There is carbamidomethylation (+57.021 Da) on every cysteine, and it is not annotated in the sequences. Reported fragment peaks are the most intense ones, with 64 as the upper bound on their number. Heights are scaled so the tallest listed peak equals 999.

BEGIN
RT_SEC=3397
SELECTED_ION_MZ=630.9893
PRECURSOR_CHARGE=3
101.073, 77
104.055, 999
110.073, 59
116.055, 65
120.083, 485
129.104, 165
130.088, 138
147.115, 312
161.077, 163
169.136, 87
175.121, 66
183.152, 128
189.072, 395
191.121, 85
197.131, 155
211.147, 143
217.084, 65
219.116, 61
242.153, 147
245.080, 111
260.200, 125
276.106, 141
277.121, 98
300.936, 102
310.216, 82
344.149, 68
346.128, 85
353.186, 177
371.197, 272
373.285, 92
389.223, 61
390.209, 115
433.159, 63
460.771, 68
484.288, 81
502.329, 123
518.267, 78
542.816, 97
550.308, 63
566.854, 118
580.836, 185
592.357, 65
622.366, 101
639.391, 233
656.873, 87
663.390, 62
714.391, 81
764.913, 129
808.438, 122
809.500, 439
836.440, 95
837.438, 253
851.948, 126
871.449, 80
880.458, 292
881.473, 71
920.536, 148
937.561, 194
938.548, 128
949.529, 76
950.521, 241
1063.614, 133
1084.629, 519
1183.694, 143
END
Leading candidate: MGSSTDQ(+0.98)VFQGIHELIK - 0.98
Modified residues: deamidation on Q7 | Formula: C82H131N21O28S | Mass error: +14.1 ppm | Explained intensity: 65% | Bond coverage: 15 of 16 | Taxon: Carnobacterium maltaromaticum | Neutral mass: 1889.946 Da | Order taken from the database: G11-I12
Ions assigned:
147.115  y1+
260.200  y2+
373.285  y3+
502.329  y4+
639.391  y5+
809.500  y7+
937.561  y8+
1084.629  y9+
542.816  y9++
1183.694  y10+
592.357  y10++
656.873  y11++
714.391  y12++
764.913  y13++
808.438  y14++
851.948  y15++
880.458  y16++
189.072  b2+
276.106  b3+
129.104  y1-H2O+
130.088  y1-NH3+
622.366  y5-NH3+
920.536  y8-NH3+
460.771  y8-NH3++
871.449  y16-H2O++
161.077  a2+
217.084  int(TD)
245.080  int(DQ(+0.98))
344.149  int(DQ(+0.98)V)
346.128  int(TDQ(+0.98))
101.073  Imm-Q
104.055  Imm-M
110.073  Imm-H
120.083  Imm-F

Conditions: Sample conditions: material: bacterial cells; medium: meat simulation medium; time: exponential growth phase. Enzymatic digestion was performed using trypsin. The instrument in this experiment was Q Exactive HF-X; ions were fragmented by HCD.